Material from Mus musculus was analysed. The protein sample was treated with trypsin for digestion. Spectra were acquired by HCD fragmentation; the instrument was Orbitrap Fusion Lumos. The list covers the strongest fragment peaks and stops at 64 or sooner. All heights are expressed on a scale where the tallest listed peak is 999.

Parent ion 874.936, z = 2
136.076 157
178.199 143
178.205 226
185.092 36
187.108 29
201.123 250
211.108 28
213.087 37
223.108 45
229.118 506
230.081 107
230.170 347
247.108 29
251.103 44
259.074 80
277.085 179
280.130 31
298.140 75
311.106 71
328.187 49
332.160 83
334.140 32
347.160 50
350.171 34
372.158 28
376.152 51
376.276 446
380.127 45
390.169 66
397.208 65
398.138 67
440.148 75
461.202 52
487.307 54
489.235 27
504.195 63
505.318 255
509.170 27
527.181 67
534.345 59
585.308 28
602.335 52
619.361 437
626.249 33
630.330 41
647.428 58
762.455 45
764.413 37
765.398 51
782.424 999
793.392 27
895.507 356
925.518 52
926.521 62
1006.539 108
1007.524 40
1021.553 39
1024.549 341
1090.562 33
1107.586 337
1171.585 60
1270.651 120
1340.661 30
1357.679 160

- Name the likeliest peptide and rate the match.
  VEVSYM[+15.9949]EIYNEK[+229.1629] [0.99]

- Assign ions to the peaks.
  {"136.08": "imm Y", "187.11": "int. VS", "201.12": "a2", "211.11": "b2-H2O", "223.11": "int. SY-CO", "229.12": "b2", "230.17": "whole tag", "251.10": "int. SY", "259.07": "int. M[+15.9949]E-H2O", "277.09": "int. M[+15.9949]E", "311.11": "int. YM[+15.9949]", "328.19": "b3", "332.16": "int. VSY-H2O", "350.17": "int. VSY", "372.16": "int. M[+15.9949]EI-H2O", "376.28": "y1", "380.13": "int. SYM[+15.9949]-H2O", "390.17": "int. M[+15.9949]EI", "397.21": "b4-H2O", "398.14": "int. SYM[+15.9949]", "440.15": "int. YM[+15.9949]E", "487.31": "y2-H2O", "505.32": "y2", "527.18": "int. SYM[+15.9949]E", "602.34": "y3-NH3", "619.36": "y3", "764.41": "y4-H2O", "765.40": "y4-NH3", "782.42": "y4", "895.51": "y5", "1006.54": "y6-H2O", "1007.52": "y6-NH3", "1024.55": "y6", "1107.59": "y7-CH4SO", "1171.59": "y7", "1270.65": "y8-CH4SO", "1357.68": "y9-CH4SO"}